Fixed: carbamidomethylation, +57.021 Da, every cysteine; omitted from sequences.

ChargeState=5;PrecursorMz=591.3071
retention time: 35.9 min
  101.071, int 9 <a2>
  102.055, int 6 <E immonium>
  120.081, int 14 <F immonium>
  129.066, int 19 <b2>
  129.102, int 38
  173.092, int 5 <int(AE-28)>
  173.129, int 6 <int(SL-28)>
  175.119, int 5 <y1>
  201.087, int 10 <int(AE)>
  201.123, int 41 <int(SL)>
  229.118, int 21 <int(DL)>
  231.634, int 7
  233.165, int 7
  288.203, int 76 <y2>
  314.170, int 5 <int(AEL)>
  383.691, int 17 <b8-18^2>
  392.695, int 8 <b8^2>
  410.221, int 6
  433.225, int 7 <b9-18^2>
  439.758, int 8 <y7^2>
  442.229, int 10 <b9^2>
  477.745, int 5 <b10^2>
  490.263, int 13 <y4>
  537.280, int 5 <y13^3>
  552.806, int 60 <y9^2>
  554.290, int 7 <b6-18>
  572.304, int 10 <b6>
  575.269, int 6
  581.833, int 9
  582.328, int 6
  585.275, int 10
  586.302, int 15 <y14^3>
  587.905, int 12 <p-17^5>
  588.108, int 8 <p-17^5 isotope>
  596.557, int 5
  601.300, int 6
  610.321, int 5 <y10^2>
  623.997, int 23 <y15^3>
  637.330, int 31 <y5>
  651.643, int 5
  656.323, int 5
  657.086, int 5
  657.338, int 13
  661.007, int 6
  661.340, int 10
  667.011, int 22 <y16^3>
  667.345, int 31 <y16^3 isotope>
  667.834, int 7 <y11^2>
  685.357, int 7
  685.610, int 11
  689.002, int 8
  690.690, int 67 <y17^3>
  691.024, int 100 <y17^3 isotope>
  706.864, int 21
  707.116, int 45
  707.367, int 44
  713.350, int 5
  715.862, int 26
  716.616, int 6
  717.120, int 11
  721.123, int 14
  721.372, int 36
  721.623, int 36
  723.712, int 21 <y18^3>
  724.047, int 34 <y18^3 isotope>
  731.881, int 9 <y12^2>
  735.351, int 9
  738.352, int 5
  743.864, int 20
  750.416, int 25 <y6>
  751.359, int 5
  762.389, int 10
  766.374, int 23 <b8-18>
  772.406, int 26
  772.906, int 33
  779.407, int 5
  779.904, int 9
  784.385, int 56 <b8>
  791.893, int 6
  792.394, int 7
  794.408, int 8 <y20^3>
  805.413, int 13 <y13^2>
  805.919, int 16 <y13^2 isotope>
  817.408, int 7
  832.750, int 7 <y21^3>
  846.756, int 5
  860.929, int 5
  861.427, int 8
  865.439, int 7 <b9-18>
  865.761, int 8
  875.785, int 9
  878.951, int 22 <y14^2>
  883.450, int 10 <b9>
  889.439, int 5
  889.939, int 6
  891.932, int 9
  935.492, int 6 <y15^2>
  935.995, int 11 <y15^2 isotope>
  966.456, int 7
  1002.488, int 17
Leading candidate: AGSLKDPDVAELFFKDDPEKLFSDLR - confident, 99%
Modified residues: none | Molecular formula: C134H206N32O43 | Calculated mass: 2951.4917 Da | Share of listed intensity explained: 60% | From protein: Serine/threonine-protein kinase TAO2 (TAOK2, Q9UL54)

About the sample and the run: Organism: Homo sapiens. Conditions of this sample: clinical group: histologically normal; time: fetal; material: ovary; extract: basic reversed-phase peptide fractionation; method: basic reversed-phase fractionation, LTQ Orbitrap Velos; fraction: 18. Proteins were cut into peptides with trypsin. Which fragmentation method? HCD.